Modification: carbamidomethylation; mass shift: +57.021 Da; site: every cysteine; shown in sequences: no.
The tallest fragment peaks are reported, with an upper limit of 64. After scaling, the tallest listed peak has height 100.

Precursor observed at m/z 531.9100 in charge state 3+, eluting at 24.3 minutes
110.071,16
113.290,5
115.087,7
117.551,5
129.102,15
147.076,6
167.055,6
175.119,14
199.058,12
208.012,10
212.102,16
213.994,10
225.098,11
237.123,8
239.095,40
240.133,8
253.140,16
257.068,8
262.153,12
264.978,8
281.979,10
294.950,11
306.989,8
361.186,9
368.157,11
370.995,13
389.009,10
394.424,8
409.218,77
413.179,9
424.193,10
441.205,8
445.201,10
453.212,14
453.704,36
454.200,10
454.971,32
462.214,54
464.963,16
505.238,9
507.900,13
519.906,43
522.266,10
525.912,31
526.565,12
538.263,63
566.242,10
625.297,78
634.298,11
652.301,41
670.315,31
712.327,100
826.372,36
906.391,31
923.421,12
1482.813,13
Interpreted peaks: 175.119 y1, 262.153 y2, 409.218 y3, 538.263 y4, 625.297 y5, 712.327 y6, 826.372 y7, 923.421 y8, 462.214 y8(2+), 670.315 b6, 441.205 b8(2+), 906.391 y8-17, 453.212 y8-18(2+), 453.704 y8-17(2+), 240.133 b2-18, 652.301 b6-18, 525.912 parent-17(3+), 212.102 int(PN), 225.098 int(HS), 413.179 int(HSST), 110.071 immonium H
Leading candidate: EKHSSTPNSSEFSR as its M+1 isotope
Confidence in the match: 0.90
Competing matches: none
PTMs: none
Matched intensity: 62%
Cleavages seen: 8 of 13
Source protein: Protein SREK1IP1 (SREK1IP1, Q8N9Q2)
Residues: 141-154
Organism: Homo sapiens
Neutral mass: 1592.708 Da (M+1 peak)
Stretches of unproven order: E1-T6

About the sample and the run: Sample organism: Homo sapiens. Enzyme: trypsin. Method used for fragmentation: HCD.